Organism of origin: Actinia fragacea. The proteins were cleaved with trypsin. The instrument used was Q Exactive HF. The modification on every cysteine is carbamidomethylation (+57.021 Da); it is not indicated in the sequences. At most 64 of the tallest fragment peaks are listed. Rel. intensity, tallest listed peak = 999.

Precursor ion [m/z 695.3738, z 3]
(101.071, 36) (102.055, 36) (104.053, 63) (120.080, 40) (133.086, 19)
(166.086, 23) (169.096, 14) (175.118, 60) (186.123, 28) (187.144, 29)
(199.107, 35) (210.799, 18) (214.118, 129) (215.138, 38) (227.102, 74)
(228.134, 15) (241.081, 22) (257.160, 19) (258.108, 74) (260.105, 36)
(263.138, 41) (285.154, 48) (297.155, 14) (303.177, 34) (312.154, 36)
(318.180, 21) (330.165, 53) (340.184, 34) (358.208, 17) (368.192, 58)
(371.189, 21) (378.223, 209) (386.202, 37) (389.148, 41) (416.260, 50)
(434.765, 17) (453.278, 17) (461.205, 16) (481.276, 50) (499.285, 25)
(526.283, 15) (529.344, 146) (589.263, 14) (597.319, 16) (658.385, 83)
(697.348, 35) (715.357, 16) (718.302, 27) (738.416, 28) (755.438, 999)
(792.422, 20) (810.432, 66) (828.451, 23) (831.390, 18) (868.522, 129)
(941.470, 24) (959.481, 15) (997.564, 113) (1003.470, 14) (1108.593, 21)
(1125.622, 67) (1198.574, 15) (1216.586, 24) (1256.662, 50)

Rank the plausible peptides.
GGVATIDTLMQELPELLQR [99%]

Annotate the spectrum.
101.071 (imm Q); 102.055 (imm E); 104.053 (imm M); 175.118 (y1+); 186.123 (a3+); 187.144 (internal TI-CO); 199.107 (internal PE-CO); 214.118 (b3+); 215.138 (internal TI); 227.102 (internal PE); 228.134 (internal GVA); 257.160 (a4+); 258.108 (internal QE); 260.105 (internal MQ); 285.154 (b4+); 303.177 (y2+); 312.154 (internal TID-H2O); 330.165 (internal TID); 340.184 (internal ELP); 358.208 (a5+); 368.192 (b5-H2O+); 371.189 (internal QEL); 378.223 (y6++); 386.202 (b5+); 389.148 (internal MQE); 416.260 (y3+); 434.765 (y7++); 461.205 (internal DTLM); 481.276 (b6-H2O+); 499.285 (b6+); 529.344 (y4+); 658.385 (y5+); 697.348 (b8-H2O+); 715.357 (b8+); 738.416 (y6-NH3+); 755.438 (y6+); 810.432 (b9-H2O+); 828.451 (b9+); 868.522 (y7+); 941.470 (b10-H2O+); 959.481 (b10+); 997.564 (y8+); 1108.593 (y9-NH3+); 1125.622 (y9+); 1198.574 (b12-H2O+); 1216.586 (b12+); 1256.662 (y10+)

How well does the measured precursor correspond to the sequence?
Error +0.6 ppm vs. calculated m/z 695.3734.

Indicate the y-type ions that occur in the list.
y1, y2, y3, y4, y5, y6, y7, y8, y9 and y10.